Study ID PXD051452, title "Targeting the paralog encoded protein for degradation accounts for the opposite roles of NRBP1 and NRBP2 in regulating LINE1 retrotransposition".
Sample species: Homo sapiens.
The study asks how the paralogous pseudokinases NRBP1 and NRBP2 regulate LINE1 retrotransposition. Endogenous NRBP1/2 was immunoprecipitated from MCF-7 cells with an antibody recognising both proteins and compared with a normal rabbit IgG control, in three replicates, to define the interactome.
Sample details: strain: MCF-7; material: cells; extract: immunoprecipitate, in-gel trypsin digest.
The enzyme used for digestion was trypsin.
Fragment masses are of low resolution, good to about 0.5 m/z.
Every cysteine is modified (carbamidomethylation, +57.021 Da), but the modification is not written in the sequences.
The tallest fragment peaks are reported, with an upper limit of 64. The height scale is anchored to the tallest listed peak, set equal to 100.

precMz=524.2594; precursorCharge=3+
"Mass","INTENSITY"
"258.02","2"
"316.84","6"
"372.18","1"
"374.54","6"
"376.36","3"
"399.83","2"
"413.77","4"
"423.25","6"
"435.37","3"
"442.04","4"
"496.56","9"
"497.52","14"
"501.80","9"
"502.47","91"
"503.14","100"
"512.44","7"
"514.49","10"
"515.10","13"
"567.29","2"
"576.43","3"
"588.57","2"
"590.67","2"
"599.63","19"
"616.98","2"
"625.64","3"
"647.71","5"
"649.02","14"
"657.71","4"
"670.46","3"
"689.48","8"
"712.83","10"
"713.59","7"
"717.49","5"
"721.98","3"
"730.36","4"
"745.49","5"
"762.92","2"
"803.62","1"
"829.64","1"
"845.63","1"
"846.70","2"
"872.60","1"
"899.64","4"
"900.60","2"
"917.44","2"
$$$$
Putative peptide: RM[Oxidation]E[Methyl]ELHNQEVQK, 40%; alternatively RM[Oxidation]EE[Methyl]LHNQEVQK, 40%; alternatively R[Methyl]M[Oxidation]EELHNQEVQK, 5%
Too few site-determining ions to place the modification firmly.
Protein match: Non-POU domain-containing octamer-binding protein (NONO, Q15233) | Position in protein: 325-336 | Organism: Homo sapiens | Neutral mass: 1569.756 Da
Fragment assignments (first sequence): {"503.14": "y4", "599.63": "b9 2+", "649.02": "b10 2+", "712.83": "b11 2+", "689.48": "b5", "374.54": "y3", "745.49": "y6", "413.77": "b6 2+", "442.04": "y7 2+", "576.43": "b4"}